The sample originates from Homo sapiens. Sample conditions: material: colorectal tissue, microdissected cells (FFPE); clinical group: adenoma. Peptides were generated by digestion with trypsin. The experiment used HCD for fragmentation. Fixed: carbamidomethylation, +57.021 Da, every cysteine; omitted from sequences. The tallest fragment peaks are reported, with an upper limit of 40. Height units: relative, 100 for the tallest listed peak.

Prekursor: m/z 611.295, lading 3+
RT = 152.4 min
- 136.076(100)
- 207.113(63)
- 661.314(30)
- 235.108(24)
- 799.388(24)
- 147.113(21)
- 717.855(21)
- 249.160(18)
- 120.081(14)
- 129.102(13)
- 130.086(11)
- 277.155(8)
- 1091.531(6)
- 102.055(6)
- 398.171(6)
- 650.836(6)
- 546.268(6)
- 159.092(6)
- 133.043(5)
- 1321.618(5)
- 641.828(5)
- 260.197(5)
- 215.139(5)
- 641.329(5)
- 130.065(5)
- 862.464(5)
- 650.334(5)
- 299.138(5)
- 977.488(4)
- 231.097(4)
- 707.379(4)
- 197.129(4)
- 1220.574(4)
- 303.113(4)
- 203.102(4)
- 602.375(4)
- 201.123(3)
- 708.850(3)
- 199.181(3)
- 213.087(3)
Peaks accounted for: 147.113 -> y1, 260.197 -> y2, 602.375 -> y4, 862.464 -> y6, 977.488 -> y7, 1091.531 -> y8, 546.268 -> y8++, 1220.574 -> y9, 1321.618 -> y10, 661.314 -> y10++, 717.855 -> y11++, 799.388 -> y12++, 235.108 -> b2, 398.171 -> b3, 129.102 -> y1-H2O, 130.086 -> y1-NH3, 708.850 -> y11-H2O++, 207.113 -> a2, 197.129 -> LT-H2O internal, 203.102 -> TE-CO internal, 213.087 -> TE-H2O internal, 215.139 -> LT internal, 231.097 -> TE internal, 249.160 -> YL-CO internal, 277.155 -> YL internal, 102.055 -> immonium E, 136.076 -> immonium Y, 159.092 -> immonium W
Peptide: AYYLTENDMERWIK [high, 99%]
Calculated mass: 1830.8611 Da | Share of listed intensity explained: 87% | Cleavages seen: 10 of 13 | Protein match: Syndetin (VPS50, Q96JG6) | Species: Homo sapiens | Precursor neutral mass: 1830.863 Da | Residues whose order the peaks leave open: A1-Y2, M9-E10, R11-W12